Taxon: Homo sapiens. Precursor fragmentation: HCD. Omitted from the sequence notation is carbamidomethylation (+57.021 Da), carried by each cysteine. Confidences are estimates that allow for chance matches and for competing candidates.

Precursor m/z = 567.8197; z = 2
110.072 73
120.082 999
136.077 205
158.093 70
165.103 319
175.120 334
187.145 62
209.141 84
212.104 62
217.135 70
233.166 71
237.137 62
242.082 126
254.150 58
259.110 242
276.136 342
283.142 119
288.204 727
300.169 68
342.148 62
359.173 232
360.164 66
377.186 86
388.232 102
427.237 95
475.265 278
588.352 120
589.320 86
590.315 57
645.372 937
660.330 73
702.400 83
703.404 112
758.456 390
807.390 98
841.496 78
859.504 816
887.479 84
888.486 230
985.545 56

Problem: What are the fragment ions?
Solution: 175.120: y1 +R; 388.232: y4 +AAA; 475.265: y5 +S; 588.352: y6 +L; 645.372: y7 +G; 758.456: y8 +I; 859.504: y9 +T; 276.136: b2 +FQ; 377.186: b3 +T; 158.093: y1-NH3; 300.169: y3-NH3; 841.496: y9-H2O; 259.110: b2-NH3; 359.173: b3-H2O; 120.082: immonium F

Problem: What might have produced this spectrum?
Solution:
1) FQTIGLSAAAR (very strong)

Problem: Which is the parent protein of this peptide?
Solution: Alkaline phosphatase, placental type (ALPP, P05187), residues 129 to 139; number of other genes with the same peptide: 2.

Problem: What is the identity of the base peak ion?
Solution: mz=120.082; ion=immonium F; description=the immonium ion of phenylalanine

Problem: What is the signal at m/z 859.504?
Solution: The peak at m/z 859.504 is assigned to y9, which represents the last 9 residues (TIGLSAAAR), charge 1+.